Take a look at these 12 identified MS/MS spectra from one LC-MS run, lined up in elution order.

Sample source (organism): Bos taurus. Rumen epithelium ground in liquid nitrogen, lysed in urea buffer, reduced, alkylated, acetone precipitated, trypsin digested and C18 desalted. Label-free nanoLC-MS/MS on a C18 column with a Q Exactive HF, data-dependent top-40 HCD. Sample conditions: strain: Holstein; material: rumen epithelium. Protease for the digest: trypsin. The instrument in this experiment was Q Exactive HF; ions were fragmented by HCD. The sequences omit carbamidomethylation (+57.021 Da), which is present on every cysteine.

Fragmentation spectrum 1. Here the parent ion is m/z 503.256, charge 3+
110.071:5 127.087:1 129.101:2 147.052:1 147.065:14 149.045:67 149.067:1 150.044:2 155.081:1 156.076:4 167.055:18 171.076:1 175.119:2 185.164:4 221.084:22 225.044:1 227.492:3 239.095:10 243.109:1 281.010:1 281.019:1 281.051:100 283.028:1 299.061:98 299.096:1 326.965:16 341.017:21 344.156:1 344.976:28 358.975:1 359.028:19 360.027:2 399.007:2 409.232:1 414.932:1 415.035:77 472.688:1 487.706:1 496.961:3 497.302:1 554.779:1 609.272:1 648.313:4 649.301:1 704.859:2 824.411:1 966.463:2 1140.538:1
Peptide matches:
#1 VISSREQVHQTSH | 90%
PTMs: none
Formula: C62H102N22O22
Calculated mass: 1506.7539 Da
Intensity explained: 4%
Fragment annotation: 110.071 -> immonium H | 156.076 -> y1 | 185.164 -> a2 | 243.109 -> y2 | 344.156 -> y3 | 609.272 -> y5 | 648.313 -> y11++ | 704.859 -> y12++

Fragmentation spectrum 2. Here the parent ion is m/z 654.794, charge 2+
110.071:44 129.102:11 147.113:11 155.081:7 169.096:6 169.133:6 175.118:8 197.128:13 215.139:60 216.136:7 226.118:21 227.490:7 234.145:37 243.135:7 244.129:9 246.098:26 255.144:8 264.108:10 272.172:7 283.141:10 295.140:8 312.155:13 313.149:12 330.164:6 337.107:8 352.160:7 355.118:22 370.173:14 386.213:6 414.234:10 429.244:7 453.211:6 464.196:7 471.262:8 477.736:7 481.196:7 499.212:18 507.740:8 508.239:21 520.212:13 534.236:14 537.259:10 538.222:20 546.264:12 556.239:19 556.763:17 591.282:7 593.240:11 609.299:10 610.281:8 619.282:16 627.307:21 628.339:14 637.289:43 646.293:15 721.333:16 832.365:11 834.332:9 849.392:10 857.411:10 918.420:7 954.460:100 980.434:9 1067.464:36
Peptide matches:
#1 GCHPNDIENPR | 99%
PTMs: only the fixed ones
Formula: C52H81N19O19S
Calculated mass: 1307.5677 Da
Intensity explained: 26%
Fragment annotation: 110.071 -> immonium H | 175.118 -> y1 | 255.144 -> y2-NH3 | 272.172 -> y2 | 337.107 -> b3-H2O | 355.118 -> b3 | 386.213 -> y3 | 477.736 -> y8++ | 537.259 -> y9-H2O++ | 546.264 -> y9++ | 628.339 -> y5 | 857.411 -> y7 | 954.460 -> y8

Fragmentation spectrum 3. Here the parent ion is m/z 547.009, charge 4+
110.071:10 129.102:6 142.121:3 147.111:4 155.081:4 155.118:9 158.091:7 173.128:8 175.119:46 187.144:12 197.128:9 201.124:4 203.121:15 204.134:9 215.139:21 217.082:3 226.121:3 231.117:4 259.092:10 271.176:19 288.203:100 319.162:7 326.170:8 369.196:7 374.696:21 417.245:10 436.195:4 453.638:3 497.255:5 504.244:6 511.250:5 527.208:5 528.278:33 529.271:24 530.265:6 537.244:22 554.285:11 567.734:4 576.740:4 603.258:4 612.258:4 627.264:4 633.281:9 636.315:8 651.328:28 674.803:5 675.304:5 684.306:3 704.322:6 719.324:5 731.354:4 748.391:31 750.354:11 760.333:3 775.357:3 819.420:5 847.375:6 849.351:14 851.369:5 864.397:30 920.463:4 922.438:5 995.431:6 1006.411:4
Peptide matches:
#1 LTVASHEEM[+15.9949]HNTAPPGQGHR | 90%
PTMs: oxidation on M9
Formula: C90H141N31O31S
Calculated mass: 2184.0130 Da
Intensity explained: 36%
Fragment annotation: 110.071 -> immonium H | 158.091 -> y1-NH3 | 175.119 -> y1 | 187.144 -> a2 | 197.128 -> b2-H2O | 215.139 -> b2 | 326.170 -> y6++ | 369.196 -> y3 | 374.696 -> y7++ | 497.255 -> y4 | 554.285 -> y5 | 633.281 -> b11++ | 651.328 -> y6 | 674.803 -> b12-H2O++ | 675.304 -> b12-H2O++ M+1 | 719.324 -> b13++ | 731.354 -> y7-NH3 | 748.391 -> y7 | 819.420 -> y8 | 920.463 -> y9

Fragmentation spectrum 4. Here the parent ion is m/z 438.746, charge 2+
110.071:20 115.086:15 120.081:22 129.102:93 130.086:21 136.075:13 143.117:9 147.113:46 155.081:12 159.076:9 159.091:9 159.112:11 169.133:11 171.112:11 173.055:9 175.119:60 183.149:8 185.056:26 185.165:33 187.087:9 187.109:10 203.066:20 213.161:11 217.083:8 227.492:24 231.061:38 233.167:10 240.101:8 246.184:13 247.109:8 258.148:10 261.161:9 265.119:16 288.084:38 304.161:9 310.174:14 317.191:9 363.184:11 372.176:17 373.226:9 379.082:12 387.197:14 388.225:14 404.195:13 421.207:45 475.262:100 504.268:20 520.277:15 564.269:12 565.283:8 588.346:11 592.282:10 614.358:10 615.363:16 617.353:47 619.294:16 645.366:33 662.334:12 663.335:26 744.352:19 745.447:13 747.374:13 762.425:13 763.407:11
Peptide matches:
#1 MKIEEVK | 90%
PTMs: none
Formula: C38H69N9O12S
Calculated mass: 875.4786 Da
Intensity explained: 21%
Fragment annotation: 129.102 -> y1-H2O | 130.086 -> y1-NH3 | 147.113 -> y1 | 246.184 -> y2 | 373.226 -> b3 | 504.268 -> y4 | 617.353 -> y5 | 745.447 -> y6

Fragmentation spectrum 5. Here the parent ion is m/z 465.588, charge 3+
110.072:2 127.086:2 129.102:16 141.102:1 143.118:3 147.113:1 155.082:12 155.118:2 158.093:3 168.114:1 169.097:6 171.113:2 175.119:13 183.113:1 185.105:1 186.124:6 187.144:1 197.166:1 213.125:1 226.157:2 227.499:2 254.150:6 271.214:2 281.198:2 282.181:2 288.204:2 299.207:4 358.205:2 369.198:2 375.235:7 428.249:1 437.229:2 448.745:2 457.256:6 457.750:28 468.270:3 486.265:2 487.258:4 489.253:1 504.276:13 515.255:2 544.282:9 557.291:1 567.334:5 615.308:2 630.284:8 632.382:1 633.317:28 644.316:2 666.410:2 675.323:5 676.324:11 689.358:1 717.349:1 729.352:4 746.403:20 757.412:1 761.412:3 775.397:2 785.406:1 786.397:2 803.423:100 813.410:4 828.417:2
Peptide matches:
#1 RASAEDVVVVHGR | 90%
PTMs: none
Formula: C58H99N21O19
Calculated mass: 1393.7426 Da
Intensity explained: 13%
Fragment annotation: 110.072 -> immonium H | 158.093 -> b3++ | 175.119 -> y1 | 185.105 -> y3++ | 369.198 -> y3 | 468.270 -> y4 | 487.258 -> a5 | 515.255 -> b5 | 567.334 -> y5 | 630.284 -> b6 | 666.410 -> y6 | 729.352 -> b7 | 828.417 -> b8
Further peaks fit a co-eluting peptide: KGIEESLR, 2+, precursor 466.26. Ions: 186.124 -> b2 | 288.204 -> y2 | 299.207 -> b3 | 375.235 -> y3 | 428.249 -> b4 | 504.276 -> y4 | 557.291 -> b5 | 633.317 -> y5 | 746.403 -> y6 | 757.412 -> b7 | 803.423 -> y7

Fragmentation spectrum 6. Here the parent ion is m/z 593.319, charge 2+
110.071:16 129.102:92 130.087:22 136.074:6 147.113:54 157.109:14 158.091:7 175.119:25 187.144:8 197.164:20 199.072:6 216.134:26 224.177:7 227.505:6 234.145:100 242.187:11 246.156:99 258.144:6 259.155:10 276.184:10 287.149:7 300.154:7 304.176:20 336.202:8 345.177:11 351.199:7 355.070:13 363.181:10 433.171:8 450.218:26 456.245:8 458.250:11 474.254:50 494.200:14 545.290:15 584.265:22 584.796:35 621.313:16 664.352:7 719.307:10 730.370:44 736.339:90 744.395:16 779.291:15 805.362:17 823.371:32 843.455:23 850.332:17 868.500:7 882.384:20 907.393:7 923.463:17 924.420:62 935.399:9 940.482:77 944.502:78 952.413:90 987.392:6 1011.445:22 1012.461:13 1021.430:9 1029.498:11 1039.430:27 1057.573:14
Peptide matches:
#1 RAEQLLNDAR | 90%
PTMs: none
Formula: C48H84N18O17
Calculated mass: 1184.6262 Da
Intensity explained: 18%
Fragment annotation: 157.109 -> y1-H2O | 158.091 -> y1-NH3 | 175.119 -> y1 | 246.156 -> y2 | 351.199 -> y6++ | 584.796 -> parent-NH3++ | 923.463 -> b8-NH3 | 940.482 -> b8
Further peaks fit a co-eluting peptide: KITIGQAPTEK, 2+, precursor 593.35. Ions: 147.113 -> y1 | 242.187 -> b2 | 474.254 -> y4 | 545.290 -> y5 | 730.370 -> y7 | 843.455 -> y8 | 944.502 -> y9

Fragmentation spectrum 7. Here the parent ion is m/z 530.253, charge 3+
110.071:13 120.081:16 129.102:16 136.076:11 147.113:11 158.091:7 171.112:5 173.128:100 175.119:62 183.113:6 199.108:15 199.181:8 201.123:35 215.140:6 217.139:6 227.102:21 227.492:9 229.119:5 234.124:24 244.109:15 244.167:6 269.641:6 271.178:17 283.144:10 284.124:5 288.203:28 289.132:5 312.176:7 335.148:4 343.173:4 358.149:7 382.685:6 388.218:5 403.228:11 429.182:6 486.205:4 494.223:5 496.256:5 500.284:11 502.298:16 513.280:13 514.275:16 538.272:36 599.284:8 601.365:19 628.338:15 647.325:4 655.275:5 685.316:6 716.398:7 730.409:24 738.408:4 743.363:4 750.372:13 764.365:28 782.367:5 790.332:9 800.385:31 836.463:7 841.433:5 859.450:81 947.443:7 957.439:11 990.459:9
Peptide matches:
#1 LGPEMAPEPEPEHR | 90%
PTMs: none
Formula: C68H105N19O23S
Calculated mass: 1587.7351 Da
Intensity explained: 22%
Fragment annotation: 110.071 -> immonium H | 158.091 -> y1-NH3 | 171.112 -> b2 | 175.119 -> y1 | 269.641 -> y4++ | 284.124 -> int(GPE) | 312.176 -> y2 | 382.685 -> y6++ | 429.182 -> int(PEMA) | 538.272 -> y4 | 599.284 -> b6 | 655.275 -> int(PEMAPE) | 764.365 -> y6 | 990.459 -> y8

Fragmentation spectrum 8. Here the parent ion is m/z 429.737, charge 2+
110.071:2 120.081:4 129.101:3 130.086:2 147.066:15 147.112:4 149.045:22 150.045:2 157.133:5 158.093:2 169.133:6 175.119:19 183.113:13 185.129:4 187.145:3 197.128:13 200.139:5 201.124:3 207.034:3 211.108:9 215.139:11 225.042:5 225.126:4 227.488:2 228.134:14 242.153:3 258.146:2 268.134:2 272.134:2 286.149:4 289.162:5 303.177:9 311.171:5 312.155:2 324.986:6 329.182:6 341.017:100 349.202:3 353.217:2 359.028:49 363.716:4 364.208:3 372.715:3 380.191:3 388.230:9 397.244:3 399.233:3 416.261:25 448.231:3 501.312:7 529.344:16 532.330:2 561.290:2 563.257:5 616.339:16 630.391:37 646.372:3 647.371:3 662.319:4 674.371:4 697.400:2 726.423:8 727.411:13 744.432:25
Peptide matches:
#1 EIDLVNR | 90%
PTMs: none
Formula: C36H63N11O13
Calculated mass: 857.4607 Da
Intensity explained: 13%
Fragment annotation: 158.093 -> y1-NH3 | 175.119 -> y1 | 215.139 -> a2 | 225.126 -> b2-H2O | 272.134 -> y2-NH3 | 289.162 -> y2 | 388.230 -> y3 | 501.312 -> y4 | 616.339 -> y5
Further peaks fit a co-eluting peptide: LNTLLQR, 2+, precursor 429.26. Ions: 228.134 -> b2 | 303.177 -> y2 | 329.182 -> b3 | 416.261 -> y3 | 529.344 -> y4 | 630.391 -> y5 | 744.432 -> y6

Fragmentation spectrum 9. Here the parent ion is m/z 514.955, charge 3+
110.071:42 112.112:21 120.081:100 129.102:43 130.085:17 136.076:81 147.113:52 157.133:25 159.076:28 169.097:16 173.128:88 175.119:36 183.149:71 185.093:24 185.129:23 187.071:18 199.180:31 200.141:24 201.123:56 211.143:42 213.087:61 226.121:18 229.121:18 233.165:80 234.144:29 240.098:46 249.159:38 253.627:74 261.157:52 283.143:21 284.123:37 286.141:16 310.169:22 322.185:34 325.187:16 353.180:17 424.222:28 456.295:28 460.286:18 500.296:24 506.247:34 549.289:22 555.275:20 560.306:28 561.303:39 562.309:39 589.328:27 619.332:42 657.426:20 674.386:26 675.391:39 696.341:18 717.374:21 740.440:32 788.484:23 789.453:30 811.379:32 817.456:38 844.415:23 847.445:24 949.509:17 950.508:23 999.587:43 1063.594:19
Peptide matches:
#1 LFPDAPLSLEANKK | 90%
PTMs: none
Formula: C71H115N17O21
Calculated mass: 1541.8453 Da
Intensity explained: 24%
Fragment annotation: 120.081 -> immonium F | 129.102 -> y1-H2O | 130.085 -> y1-NH3 | 147.113 -> y1 | 233.165 -> a2 | 261.157 -> b2 | 284.123 -> int(PDA) | 460.286 -> y4 | 500.296 -> y9++ | 589.328 -> y5 | 789.453 -> y7 | 999.587 -> y9

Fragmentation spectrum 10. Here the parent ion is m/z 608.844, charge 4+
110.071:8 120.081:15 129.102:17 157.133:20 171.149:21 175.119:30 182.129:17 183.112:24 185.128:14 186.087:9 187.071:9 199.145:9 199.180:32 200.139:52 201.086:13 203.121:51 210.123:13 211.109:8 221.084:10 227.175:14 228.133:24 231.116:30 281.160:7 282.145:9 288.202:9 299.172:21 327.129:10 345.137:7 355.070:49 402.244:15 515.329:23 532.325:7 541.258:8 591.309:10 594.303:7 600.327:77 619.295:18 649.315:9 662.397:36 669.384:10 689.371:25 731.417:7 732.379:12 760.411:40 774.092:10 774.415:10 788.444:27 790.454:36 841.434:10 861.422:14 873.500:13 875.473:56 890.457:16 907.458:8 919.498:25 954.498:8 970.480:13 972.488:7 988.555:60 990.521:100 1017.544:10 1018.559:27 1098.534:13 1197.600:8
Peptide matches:
#1 IANLLKPDKEIVQEGDHMIIR | 90%
PTMs: none
Formula: C107H182N30O32S
Calculated mass: 2431.3257 Da
Intensity explained: 16%
Fragment annotation: 110.071 -> immonium H | 157.133 -> a2 | 175.119 -> y1 | 185.128 -> b2 | 281.160 -> b3-H2O | 282.145 -> b3-NH3 | 288.202 -> y2 | 299.172 -> b3 | 532.325 -> y4 | 541.258 -> y9-NH3++ | 669.384 -> y5 | 841.434 -> y7 | 890.457 -> y15++ | 954.498 -> y16++ | 970.480 -> y8 | 1098.534 -> y9 | 1197.600 -> y10
Further peaks fit a co-eluting peptide: MVLSGCAIIVR, 2+, precursor 609.84. Ions: 231.116 -> b2 | 731.417 -> y6 | 788.444 -> y7 | 875.473 -> y8 | 988.555 -> y9

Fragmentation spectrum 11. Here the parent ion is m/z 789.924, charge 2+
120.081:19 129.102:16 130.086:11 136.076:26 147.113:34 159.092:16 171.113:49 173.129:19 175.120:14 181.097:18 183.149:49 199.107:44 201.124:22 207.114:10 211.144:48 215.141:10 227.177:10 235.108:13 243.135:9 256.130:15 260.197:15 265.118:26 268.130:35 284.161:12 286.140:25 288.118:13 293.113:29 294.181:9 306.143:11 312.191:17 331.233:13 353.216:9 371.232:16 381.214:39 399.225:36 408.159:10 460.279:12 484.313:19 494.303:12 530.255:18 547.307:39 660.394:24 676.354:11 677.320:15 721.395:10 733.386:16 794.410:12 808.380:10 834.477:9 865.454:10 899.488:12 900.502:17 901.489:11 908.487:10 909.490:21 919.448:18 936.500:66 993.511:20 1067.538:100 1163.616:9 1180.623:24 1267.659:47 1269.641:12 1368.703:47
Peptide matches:
#1 LPTSIMFEISEAIK | 99%
PTMs: none
Formula: C72H119N15O22S
Calculated mass: 1577.8375 Da
Intensity explained: 70%
Fragment annotation: 120.081 -> immonium F | 129.102 -> y1-H2O | 130.086 -> y1-NH3 | 147.113 -> y1 | 171.113 -> int(PT-CO) | 173.129 -> int(SI-CO) | 181.097 -> int(PT-H2O) | 183.149 -> a2 | 199.107 -> int(PT) | 201.124 -> int(SI) | 211.144 -> b2 | 215.141 -> int(EI-CO) | 243.135 -> int(EI) | 260.197 -> y2 | 268.130 -> int(PTS-H2O) | 286.140 -> int(PTS) | 288.118 -> int(SEA) | 294.181 -> b3-H2O | 312.191 -> b3 | 331.233 -> y3 | 381.214 -> b4-H2O | 399.225 -> b4 | 408.159 -> int(MFE) | 460.279 -> y4 | 494.303 -> b5-H2O | 547.307 -> y5 | 660.394 -> y6 | 676.354 -> y12-NH3++ | 733.386 -> y13++ | 919.448 -> b8 | 936.500 -> y8 | 1067.538 -> y9 | 1163.616 -> y10-NH3 | 1180.623 -> y10 | 1267.659 -> y11 | 1368.703 -> y12

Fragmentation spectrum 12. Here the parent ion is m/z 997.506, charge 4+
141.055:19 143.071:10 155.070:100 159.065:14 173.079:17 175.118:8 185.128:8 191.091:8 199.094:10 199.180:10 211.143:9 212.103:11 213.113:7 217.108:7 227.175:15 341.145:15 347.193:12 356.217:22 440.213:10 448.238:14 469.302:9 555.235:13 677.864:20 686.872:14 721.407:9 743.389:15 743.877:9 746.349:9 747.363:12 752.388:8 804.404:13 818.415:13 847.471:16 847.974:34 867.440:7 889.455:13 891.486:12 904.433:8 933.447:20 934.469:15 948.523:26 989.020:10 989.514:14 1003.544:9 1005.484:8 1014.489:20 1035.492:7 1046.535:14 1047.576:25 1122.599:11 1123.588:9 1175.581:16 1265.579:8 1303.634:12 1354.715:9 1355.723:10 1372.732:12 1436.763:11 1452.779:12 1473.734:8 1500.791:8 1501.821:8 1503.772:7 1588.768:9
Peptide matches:
#1 ILEIPYKGEELSMMVLLPNEVDGLQELEDQLTAEK | 90%
PTMs: none
Formula: C176H288N40O60S2
Calculated mass: 3986.0156 Da
Intensity explained: 40%
Fragment annotation: 199.180 -> a2 | 227.175 -> b2 | 341.145 -> int(PNE) | 347.193 -> y3 | 356.217 -> b3 | 440.213 -> int(PNEV) | 448.238 -> y4 | 469.302 -> b4 | 555.235 -> int(PNEVD) | 677.864 -> b12-H2O++ | 686.872 -> b12++ | 743.389 -> b13-H2O++ | 743.877 -> b13-NH3++ | 752.388 -> b13++ | 804.404 -> y7 | 867.440 -> b15++ | 933.447 -> y8 | 1005.484 -> y18-H2O++ | 1014.489 -> y18++ | 1046.535 -> y9 | 1175.581 -> y10 | 1303.634 -> y11 | 1354.715 -> b12-H2O | 1355.723 -> b12-NH3 | 1372.732 -> b12 | 1473.734 -> y13 | 1503.772 -> b13 | 1588.768 -> y14